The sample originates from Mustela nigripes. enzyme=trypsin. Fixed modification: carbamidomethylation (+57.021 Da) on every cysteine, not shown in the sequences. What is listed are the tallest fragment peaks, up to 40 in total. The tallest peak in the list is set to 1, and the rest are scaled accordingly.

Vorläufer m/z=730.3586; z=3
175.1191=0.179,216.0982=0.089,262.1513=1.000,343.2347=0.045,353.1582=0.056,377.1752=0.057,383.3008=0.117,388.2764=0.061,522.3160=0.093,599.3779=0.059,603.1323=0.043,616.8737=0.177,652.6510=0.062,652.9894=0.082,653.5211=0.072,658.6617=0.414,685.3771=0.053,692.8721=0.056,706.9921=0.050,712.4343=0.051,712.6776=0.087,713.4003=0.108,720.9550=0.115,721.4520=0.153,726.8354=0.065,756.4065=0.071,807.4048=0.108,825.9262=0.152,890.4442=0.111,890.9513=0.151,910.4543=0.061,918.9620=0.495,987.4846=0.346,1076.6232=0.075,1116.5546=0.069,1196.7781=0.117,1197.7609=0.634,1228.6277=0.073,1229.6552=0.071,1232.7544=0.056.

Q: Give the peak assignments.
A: y1 at 175.1191 | y4 at 522.3160 | y5 at 685.3771 | y6 at 756.4065 | y10 at 1228.6277 | y11(2+) at 692.8721 | y13(2+) at 825.9262 | y14(2+) at 890.4442 | y15(2+) at 918.9620 | y16(2+) at 987.4846 | y16(3+) at 658.6617 | b2 at 216.0982 | b3 at 353.1582 | y15-NH3(2+) at 910.4543 | y14(2+) isotope at 890.9513

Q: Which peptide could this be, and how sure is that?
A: SQHGEHERPEFVAYPHLR
Reliability: high, 99%
Other possibilities: none found